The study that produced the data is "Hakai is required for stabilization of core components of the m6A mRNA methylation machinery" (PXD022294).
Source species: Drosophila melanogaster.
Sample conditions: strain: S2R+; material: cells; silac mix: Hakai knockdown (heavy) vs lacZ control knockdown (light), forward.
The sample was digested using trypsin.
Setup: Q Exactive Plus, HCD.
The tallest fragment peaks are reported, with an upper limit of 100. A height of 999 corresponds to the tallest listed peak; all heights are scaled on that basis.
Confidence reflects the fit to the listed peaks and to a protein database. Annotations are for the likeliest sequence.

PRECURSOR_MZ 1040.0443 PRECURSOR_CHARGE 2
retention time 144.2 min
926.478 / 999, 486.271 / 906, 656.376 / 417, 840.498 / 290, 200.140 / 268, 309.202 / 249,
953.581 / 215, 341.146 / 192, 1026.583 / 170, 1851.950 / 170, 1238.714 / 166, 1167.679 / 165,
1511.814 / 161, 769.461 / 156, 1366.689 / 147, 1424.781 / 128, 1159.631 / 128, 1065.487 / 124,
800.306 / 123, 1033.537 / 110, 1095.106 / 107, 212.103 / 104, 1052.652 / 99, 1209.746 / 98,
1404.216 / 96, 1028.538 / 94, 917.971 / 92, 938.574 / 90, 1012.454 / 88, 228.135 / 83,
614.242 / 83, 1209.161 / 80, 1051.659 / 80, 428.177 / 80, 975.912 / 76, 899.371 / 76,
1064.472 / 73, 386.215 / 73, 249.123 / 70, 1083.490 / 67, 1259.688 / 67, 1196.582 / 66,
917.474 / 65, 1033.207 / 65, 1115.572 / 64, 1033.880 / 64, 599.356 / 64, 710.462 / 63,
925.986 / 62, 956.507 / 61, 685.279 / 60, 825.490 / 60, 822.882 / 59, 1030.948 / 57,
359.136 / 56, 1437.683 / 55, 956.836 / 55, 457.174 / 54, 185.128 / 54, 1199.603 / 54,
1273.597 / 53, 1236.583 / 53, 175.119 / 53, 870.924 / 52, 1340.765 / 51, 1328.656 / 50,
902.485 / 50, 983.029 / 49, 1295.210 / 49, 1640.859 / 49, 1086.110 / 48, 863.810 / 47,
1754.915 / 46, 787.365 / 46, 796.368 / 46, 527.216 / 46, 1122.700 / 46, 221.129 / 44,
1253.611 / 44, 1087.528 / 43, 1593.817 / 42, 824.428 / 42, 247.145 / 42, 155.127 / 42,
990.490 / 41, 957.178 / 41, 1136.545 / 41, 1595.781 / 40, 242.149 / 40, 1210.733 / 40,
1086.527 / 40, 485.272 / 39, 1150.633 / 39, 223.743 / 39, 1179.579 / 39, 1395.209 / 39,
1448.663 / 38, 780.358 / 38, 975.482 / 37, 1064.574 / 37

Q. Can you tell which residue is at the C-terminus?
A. That is arginine (R).

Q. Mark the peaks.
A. 926.48: y(18)^2 | 486.27: y(4) | 656.38: y(6) | 840.50: y(8) | 200.14: a(2) | 953.58: y(9) | 341.15: internal PNE | 1851.95: y(18) | 1238.71: y(12) | 1167.68: y(11) | 1511.81: y(15) | 769.46: y(7) | 1424.78: y(14) | 212.10: internal PN | 1052.65: y(10) | 917.97: y(18)-17^2 | 228.14: b(2) | 614.24: internal PNESGE | 428.18: internal PNES | 917.47: y(18)-18^2 | 599.36: y(5) | 185.13: y(1) | 983.03: y(19)^2 | 1640.86: y(16) | 1593.82: b(16) | 242.15: y(2)

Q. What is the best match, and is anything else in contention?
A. NIPNESGEADVIALGIPFGR(+10.01), probability 0.99